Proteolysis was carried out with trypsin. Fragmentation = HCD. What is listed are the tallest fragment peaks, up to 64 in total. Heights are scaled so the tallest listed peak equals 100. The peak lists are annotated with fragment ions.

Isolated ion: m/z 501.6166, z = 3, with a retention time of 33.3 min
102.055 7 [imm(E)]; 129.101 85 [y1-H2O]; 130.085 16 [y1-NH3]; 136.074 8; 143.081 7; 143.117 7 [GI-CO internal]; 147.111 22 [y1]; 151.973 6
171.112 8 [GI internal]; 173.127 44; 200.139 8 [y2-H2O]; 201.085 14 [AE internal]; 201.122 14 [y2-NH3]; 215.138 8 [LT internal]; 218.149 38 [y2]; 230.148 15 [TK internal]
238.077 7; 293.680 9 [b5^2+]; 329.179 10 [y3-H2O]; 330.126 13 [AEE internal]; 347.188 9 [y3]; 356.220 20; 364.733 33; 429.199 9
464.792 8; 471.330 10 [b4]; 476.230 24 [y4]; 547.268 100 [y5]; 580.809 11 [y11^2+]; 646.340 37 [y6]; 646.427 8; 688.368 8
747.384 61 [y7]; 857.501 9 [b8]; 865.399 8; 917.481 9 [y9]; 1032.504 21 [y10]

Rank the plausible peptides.
- KLTKN[+0.9840]GITVAEEAK | confident